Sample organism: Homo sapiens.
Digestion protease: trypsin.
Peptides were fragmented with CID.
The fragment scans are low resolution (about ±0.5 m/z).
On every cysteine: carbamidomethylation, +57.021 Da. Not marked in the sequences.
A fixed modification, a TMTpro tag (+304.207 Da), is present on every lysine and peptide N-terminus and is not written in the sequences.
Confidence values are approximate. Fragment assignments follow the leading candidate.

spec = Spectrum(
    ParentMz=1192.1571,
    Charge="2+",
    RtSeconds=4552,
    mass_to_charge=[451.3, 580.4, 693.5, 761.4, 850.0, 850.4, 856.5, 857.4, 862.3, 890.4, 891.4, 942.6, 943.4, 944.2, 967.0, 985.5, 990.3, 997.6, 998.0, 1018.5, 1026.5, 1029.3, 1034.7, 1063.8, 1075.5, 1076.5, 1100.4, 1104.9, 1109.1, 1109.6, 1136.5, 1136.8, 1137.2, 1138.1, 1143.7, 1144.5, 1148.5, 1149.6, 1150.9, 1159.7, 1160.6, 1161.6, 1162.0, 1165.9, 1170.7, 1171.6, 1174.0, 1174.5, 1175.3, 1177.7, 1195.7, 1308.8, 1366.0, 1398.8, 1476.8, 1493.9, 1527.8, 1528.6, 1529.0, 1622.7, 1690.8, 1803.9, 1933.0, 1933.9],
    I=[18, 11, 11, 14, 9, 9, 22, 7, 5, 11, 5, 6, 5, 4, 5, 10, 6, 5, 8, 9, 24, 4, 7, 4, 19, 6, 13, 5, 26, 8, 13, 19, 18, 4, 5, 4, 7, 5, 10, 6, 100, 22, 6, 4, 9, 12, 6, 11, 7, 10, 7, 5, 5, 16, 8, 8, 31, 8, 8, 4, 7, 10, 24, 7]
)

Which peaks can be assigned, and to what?
451.3 y1, 580.4 y2, 693.5 y3, 761.4 b4, 856.5 y4, 857.4 y4 isotope, 862.3 a5, 890.4 b5, 891.4 b5 isotope, 967.0 b14²⁺, 985.5 y5, 1018.5 b6, 1075.5 b7, 1076.5 b7 isotope, 1160.6 a8, 1170.7 b8-H2O, 1171.6 b8-NH3, 1177.7 y7-H2O, 1195.7 y7, 1308.8 y8, 1398.8 b10, 1476.8 y10-NH3, 1493.9 y10, 1527.8 b11, 1690.8 b12, 1803.9 b13, 1933.0 b14, 1933.9 b14 isotope

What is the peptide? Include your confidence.
GRNEEQGIPLEYLEK, probability 99%

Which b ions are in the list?
b4, b5, b6, b7, b10, b11, b12, b13 and b14.

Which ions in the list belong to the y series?
y1, y2, y3, y4, y5, y7, y8 and y10.